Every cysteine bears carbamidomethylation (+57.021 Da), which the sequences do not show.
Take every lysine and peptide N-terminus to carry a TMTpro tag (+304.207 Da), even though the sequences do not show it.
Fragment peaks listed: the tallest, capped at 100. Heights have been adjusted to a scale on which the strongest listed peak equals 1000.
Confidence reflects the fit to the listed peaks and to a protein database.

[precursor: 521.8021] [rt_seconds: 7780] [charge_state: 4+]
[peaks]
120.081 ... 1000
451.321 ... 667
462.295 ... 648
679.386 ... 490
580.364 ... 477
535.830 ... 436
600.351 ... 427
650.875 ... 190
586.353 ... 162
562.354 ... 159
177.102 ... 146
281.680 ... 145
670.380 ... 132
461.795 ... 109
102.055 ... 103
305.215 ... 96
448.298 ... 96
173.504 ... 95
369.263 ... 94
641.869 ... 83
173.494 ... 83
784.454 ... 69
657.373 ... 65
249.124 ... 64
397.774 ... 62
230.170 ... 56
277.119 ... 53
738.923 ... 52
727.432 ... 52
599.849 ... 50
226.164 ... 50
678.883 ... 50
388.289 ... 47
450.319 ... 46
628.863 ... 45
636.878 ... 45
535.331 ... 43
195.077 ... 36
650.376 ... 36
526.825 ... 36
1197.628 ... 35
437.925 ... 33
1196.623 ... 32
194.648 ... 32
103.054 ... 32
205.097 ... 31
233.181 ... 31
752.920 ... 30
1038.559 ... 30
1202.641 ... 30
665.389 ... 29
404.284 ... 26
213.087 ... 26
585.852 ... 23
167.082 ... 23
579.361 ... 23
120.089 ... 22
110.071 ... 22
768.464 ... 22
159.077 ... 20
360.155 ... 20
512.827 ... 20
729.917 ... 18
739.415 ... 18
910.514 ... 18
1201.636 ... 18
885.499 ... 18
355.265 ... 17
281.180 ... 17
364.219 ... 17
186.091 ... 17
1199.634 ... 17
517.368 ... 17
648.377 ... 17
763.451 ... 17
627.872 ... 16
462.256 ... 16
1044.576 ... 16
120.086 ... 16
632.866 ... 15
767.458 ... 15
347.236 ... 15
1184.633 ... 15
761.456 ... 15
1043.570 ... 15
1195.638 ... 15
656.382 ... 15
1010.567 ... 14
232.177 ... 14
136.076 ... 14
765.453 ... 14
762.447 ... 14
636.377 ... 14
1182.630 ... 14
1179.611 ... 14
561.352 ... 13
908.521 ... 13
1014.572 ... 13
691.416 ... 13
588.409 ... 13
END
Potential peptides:
1) KGEFETGFEK (99%)
PTMs: only the fixed ones
Molecular formula: C77[13C]21H153N15[15N]6O27
Calculated monoisotopic mass: 2083.1771 Da
Bonds covered: 9 of 9
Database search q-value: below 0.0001
Explained peaks: [(451.321, "y1"), (226.164, "y1^2"), (580.364, "y2"), (727.432, "y3"), (364.219, "y3^2"), (784.454, "y4"), (885.499, "y5"), (369.263, "b1^2"), (397.774, "b2^2"), (462.295, "b3^2"), (535.830, "b4^2"), (600.351, "b5^2"), (650.875, "b6^2"), (679.386, "b7^2"), (752.920, "b8^2"), (562.354, "y2-H2O"), (281.680, "y2-H2O^2"), (526.825, "b4-H2O^2"), (641.869, "b6-H2O^2"), (670.380, "b7-H2O^2"), (159.077, "TG internal"), (177.102, "GF-CO internal"), (205.097, "GF internal"), (249.124, "EF-CO internal"), (277.119, "EF internal"), (102.055, "immonium E"), (120.081, "immonium F"), (305.215, "whole tag")]

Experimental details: In terms of species, the sample is from Mus musculus. The sample was digested using trypsin. MS2 spectra: HCD, acquired on Orbitrap Fusion.